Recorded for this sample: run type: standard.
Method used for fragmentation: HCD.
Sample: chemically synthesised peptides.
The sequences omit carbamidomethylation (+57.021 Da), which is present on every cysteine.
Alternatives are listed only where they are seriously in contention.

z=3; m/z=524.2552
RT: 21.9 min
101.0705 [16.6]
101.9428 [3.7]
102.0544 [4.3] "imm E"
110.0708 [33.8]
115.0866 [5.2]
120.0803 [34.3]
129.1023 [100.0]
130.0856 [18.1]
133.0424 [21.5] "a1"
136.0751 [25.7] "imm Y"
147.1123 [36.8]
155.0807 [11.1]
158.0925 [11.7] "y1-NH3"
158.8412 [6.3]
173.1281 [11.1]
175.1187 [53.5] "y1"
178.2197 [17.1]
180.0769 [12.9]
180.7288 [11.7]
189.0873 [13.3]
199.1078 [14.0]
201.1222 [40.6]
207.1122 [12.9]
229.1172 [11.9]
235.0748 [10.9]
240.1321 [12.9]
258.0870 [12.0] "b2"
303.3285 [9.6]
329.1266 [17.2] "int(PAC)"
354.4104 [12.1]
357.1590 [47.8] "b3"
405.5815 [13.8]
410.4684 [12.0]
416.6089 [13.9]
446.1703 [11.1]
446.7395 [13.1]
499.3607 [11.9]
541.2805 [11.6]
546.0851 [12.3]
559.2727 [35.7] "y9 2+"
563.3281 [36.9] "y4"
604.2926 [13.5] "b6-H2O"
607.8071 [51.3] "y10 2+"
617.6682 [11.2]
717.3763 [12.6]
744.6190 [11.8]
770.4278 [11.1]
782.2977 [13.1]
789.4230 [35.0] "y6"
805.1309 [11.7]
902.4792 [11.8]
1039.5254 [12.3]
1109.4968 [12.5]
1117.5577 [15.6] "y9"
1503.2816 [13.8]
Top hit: CPVPPACPEPKYR (high)
Modifications: only the fixed ones | Calculated mass: 1569.7432 Da | Precursor error: +0.4 ppm | Measured neutral mass: 1569.744 Da | Stretches of unproven order: C1-P2, P5-C7, P8-E9, P10-Y12